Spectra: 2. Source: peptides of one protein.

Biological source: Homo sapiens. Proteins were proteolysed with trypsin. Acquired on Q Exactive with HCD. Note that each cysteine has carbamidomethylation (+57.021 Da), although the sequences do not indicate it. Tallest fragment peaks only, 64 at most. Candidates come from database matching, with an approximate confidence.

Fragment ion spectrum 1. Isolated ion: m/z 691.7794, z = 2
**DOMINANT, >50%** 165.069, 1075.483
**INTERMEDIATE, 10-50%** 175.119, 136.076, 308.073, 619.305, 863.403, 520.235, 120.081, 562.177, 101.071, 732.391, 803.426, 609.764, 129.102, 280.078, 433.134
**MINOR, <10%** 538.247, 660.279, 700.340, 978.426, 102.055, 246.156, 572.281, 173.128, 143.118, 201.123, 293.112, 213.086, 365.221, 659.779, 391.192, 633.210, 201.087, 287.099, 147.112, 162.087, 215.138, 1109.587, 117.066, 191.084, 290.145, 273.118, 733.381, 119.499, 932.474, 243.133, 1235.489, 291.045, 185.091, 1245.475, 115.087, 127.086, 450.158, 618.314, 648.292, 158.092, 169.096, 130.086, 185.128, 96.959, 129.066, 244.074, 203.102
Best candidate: M[Oxidation]CPDYQSYFR
Probability correct: 99%
Peaks accounted for:
- 101.071: immonium Q
- 120.081: immonium F
- 136.076: immonium Y
- 158.092: y1-NH3+
- 175.119: y1+
- 244.074: b2-CH4SO+
- 280.078: a2+
- 308.073: b2+
- 538.247: y8++
- 572.281: y4+
- 659.779: parent-CH4SO++
- 660.279: parent-CH4SO++ 13C
- 700.340: y5+
- 863.403: y6+
- 978.426: y7+
- 1075.483: y8+

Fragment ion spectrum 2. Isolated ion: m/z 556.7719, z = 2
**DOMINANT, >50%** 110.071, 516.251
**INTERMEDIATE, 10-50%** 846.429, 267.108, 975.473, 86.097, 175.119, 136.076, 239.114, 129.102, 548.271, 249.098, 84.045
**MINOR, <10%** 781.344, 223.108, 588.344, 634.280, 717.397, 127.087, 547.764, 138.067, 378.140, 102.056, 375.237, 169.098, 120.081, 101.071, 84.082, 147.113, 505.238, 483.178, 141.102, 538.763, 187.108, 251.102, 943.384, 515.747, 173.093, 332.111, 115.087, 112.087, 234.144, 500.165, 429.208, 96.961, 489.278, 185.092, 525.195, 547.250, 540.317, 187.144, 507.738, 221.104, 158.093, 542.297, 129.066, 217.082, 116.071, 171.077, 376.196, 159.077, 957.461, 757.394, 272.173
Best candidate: HEEEVNSLR
Probability correct: 99%
Peaks accounted for:
- 84.045: immonium E-H2O
- 86.097: immonium L/I
- 102.056: immonium E
- 110.071: immonium H
- 112.087: immonium R-NH3
- 158.093: y1-NH3+
- 175.119: y1+
- 239.114: a2+
- 249.098: b2-H2O+
- 267.108: b2+
- 375.237: y3+
- 378.140: b3-H2O+
- 489.278: y4+
- 525.195: b4+
- 547.764: parent-H2O++
- 588.344: y5+
- 717.397: y6+
- 846.429: y7+
- 957.461: y8-H2O+
- 975.473: y8+

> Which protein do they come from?
Keratin, type I cuticular Ha5 (KRT35, Q92764).

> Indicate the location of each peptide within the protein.
MCPDYQSYFR (140-149), HEEEVNSLR (235-243).

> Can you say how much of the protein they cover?
They account for 19 of the protein's 455 residues (4%).